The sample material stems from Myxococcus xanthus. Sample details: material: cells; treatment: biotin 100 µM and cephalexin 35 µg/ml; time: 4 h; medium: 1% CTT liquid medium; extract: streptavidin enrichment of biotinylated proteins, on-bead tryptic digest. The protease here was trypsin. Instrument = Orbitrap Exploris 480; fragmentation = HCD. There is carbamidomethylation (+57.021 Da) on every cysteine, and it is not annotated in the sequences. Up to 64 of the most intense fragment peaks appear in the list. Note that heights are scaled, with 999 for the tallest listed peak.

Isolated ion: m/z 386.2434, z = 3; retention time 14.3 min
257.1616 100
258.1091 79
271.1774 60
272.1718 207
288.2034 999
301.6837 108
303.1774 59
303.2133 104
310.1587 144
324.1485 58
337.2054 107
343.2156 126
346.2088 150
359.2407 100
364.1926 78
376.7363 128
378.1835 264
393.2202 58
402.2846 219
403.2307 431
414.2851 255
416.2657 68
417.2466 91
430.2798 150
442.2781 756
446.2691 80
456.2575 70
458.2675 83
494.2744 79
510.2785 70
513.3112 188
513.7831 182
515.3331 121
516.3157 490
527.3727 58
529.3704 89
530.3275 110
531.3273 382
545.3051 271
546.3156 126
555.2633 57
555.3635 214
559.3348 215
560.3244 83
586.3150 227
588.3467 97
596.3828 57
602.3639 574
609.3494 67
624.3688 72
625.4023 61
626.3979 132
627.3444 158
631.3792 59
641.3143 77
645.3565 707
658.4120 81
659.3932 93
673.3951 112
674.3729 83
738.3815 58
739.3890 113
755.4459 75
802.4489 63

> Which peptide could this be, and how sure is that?
RVSVIAEVKR (0.99)

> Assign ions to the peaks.
257.1616 y4-H2O 2+ | 301.6837 y5 2+ | 303.2133 y2 | 343.2156 b3 | 402.2846 y3 | 414.2851 a4 | 442.2781 b4 | 513.3112 y4-H2O | 531.3273 y4 | 555.3635 b5 | 602.3639 y5 | 626.3979 b6 | 755.4459 b7
Likely also present: LQIEKDALAR/3 at m/z 386.23, with 359.2407 y3 | 430.2798 y4 | 545.3051 y5 | 802.4489 y7